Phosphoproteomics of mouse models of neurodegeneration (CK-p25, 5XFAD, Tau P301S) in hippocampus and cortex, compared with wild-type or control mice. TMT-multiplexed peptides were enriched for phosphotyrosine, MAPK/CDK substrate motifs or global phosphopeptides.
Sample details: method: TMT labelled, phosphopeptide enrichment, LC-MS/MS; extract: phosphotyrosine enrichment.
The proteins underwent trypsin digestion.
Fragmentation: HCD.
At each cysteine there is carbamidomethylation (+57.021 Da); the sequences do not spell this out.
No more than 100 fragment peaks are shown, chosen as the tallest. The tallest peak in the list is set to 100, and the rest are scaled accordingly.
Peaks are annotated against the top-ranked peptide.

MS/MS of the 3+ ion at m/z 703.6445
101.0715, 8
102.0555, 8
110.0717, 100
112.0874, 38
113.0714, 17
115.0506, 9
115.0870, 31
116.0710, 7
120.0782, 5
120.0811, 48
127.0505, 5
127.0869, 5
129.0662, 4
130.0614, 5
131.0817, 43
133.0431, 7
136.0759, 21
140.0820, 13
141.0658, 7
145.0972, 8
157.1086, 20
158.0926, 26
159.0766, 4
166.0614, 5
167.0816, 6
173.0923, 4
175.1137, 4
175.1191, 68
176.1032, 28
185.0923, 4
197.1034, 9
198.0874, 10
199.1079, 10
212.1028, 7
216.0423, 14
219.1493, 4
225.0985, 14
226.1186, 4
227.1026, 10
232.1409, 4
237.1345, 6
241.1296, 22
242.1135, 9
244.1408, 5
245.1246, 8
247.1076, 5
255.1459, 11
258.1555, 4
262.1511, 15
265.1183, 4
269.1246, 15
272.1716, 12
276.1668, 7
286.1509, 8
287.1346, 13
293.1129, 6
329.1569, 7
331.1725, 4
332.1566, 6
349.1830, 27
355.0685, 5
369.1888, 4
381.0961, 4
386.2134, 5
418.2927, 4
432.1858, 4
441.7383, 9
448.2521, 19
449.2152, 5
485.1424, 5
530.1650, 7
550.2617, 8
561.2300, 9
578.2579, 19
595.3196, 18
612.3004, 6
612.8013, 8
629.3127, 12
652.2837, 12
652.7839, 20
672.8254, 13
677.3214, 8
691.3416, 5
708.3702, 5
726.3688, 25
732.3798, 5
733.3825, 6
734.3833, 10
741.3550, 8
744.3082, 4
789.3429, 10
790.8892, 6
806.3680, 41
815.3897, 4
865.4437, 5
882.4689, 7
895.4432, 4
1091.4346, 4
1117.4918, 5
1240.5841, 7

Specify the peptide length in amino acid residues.
Peptide length = 16 residues.

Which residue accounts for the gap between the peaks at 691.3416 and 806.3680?
Observed 115.0264, residue mass 115.0269, matched to aspartate (D).

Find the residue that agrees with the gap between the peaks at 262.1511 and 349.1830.
The step is 87.0319; serine (S) has residue mass 87.0320 and matches it.

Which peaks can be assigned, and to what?
ion	m/z
y(1)	175.1191
y(2)	262.1511
y(3)	349.1830
y(4)	448.2521
y(5)	595.3196
y(6)	732.3798
y(10)^2	652.2837
b(2)	286.1509
b(3)	449.2152
b(4)	578.2579
b(5)	691.3416
b(6)	806.3680
y(1)-H2O	157.1086
y(1)-NH3	158.0926
y(2)-H2O	244.1408
y(2)-NH3	245.1246
y(3)-H2O	331.1725
y(3)-NH3	332.1566
b(2)-NH3	269.1246
b(3)-NH3	432.1858
b(4)-NH3	561.2300
b(6)-NH3	789.3429
b(9)-NH3	1117.4918
a(2)	258.1555
a(4)	550.2617
int EY-CO	265.1183
int EY	293.1129
int DGR	329.1569
int Y[Phospho]H	381.0961
E immonium	102.0555
H immonium	110.0717
R-NH3 immonium	112.0874
F immonium	120.0811
Y immonium	136.0759
Y(ph) immonium	216.0423

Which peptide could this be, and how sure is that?
1) REYEIDGRDY[Phospho]HFVSSR [99%]